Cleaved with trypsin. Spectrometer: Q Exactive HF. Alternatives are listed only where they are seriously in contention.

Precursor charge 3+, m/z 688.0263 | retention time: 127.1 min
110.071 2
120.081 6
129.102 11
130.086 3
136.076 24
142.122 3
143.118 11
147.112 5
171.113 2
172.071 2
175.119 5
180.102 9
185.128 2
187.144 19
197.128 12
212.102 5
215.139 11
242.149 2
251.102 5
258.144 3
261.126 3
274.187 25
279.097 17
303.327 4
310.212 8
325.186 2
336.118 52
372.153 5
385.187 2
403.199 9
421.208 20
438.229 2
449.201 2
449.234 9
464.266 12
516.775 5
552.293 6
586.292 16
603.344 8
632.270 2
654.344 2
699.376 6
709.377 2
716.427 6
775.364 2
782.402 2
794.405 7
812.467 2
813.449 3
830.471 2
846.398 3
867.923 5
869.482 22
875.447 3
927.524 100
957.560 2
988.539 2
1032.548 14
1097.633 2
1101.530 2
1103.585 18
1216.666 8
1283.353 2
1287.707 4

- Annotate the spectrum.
  147.11 y1 +K; 449.23 y4 +SNT; 586.29 y5 +H; 699.38 y6 +L; 812.47 y7 +L; 869.48 y8 +G; 1032.55 y9 +Y; 516.78 y9(2+); 1103.59 y10 +A; 552.29 y10(2+); 1216.67 y11 +I; 1287.71 y12 +A; 794.41 y15(2+) +GNE; 867.92 y16(2+) +M(+15.99); 215.14 b2 +LT; 775.36 b7; 846.40 b8 +A; 129.10 y1-18; 130.09 y1-17; 197.13 b2-18; 310.21 b3-18; 782.40 b8-64; 187.14 a2; 372.15 GNEA internal; 110.07 imm(H); 136.08 imm(Y)

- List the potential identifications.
  LTLM(+15.99)GNEAIAYGLLHSNTK (99%)

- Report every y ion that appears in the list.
  y1, y4, y5, y6, y7, y8, y9, y10, y11, y12, y15 and y16.